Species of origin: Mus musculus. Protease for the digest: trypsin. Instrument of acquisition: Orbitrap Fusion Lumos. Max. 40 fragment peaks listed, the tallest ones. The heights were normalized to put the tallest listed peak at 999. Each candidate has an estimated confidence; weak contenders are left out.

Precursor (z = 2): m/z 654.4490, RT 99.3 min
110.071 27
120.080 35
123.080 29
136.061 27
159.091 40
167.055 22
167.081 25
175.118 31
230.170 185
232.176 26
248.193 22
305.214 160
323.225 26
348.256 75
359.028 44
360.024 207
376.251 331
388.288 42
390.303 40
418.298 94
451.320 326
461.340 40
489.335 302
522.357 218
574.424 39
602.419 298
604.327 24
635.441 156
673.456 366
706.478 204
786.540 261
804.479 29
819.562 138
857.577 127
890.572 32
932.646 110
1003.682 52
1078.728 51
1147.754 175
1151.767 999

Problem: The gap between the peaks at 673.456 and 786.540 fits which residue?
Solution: Difference 113.084, in line with leucine or isoleucine (L/I) (residue mass 113.084).

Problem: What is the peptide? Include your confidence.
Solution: (tmtpro)-ALLALAK(tmtpro)
Estimated confidence: 0.99

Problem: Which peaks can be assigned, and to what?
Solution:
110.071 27 n/a
120.080 35 n/a
123.080 29 n/a
136.061 27 n/a
159.091 40 n/a
167.055 22 n/a
167.081 25 n/a
175.118 31 n/a
230.170 185 n/a
232.176 26 n/a
248.193 22 n/a
305.214 160 intact tag
323.225 26 n/a
348.256 75 a1
359.028 44 n/a
360.024 207 n/a
376.251 331 b1
388.288 42 n/a
390.303 40 n/a
418.298 94 n/a
451.320 326 y1
461.340 40 a2
489.335 302 b2
522.357 218 y2
574.424 39 a3
602.419 298 b3
604.327 24 n/a
635.441 156 y3
673.456 366 b4
706.478 204 y4
786.540 261 b5
804.479 29 n/a
819.562 138 y5
857.577 127 b6
890.572 32 n/a
932.646 110 y6
1003.682 52 n/a
1078.728 51 n/a
1147.754 175 n/a
1151.767 999 n/a

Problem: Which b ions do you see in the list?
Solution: b1, b2, b3, b4, b5 and b6.

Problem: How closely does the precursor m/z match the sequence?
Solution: The error is +0.1 ppm, given a calculated m/z of 654.4490.